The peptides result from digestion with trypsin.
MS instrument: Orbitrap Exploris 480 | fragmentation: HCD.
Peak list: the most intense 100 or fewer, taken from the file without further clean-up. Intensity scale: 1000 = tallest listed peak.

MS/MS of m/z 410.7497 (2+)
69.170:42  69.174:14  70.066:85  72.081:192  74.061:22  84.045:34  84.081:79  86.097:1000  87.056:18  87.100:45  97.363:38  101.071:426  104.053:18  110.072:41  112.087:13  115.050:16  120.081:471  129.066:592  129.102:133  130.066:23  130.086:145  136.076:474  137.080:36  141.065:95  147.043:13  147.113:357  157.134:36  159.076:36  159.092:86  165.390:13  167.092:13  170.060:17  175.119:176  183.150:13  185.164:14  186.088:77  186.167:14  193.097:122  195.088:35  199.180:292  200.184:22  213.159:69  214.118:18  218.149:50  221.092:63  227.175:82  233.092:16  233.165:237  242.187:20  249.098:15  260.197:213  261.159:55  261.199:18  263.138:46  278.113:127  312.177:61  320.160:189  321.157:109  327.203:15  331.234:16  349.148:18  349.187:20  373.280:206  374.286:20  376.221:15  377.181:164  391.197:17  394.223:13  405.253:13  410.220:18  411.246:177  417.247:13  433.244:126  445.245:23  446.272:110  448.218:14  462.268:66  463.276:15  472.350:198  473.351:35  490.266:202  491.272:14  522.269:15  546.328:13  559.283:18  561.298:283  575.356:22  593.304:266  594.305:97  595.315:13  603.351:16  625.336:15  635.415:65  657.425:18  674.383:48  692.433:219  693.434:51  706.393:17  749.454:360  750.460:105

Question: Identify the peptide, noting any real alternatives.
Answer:
1) AGGYVLIK [99%]

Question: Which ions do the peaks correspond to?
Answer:
86.097: imm(L/I)
129.066: b2+
136.076: imm(Y)
101.071: a2+
749.454: y7+
147.113: y1+
199.180: internal LI-CO
561.298: b6+
692.433: y6+
260.197: y2+
373.280: y3+
472.350: y4+
72.081: imm(V)
320.160: internal GYV
377.181: internal GGYV
130.086: y1-NH3+
129.102: y1-H2O+
278.113: internal GGY
433.244: internal GYVL
193.097: internal GY-CO
321.157: a4+
750.460: y7+ iso1
227.175: internal LI
84.081: imm(K-NH3)
186.088: b3+
213.159: internal VL
635.415: y5+
221.092: internal GY
693.434: y6+ iso1
674.383: b7+
263.138: internal YV
87.100: imm(L/I) iso1
137.080: imm(Y) iso1
473.351: y4+ iso1
200.184: internal LI-CO iso1
374.286: y3+ iso1
242.187: y2-H2O+
87.056: internal GG-CO
261.199: y2+ iso1
349.148: b4+
115.050: internal GG
376.221: internal YVL
185.164: internal VL-CO
448.218: b5+

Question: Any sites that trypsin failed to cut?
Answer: It has none.

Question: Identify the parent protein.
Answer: Transcriptional regulator, BadM/Rrf2 family (Pden_2812, A1B5V2), residues 74 to 81.

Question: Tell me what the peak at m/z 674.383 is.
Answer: The identity of the m/z 674.383 peak is b7+: the first 7 residues (AGGYVLI), charge 1+.

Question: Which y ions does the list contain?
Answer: y1, y2, y3, y4, y5, y6 and y7.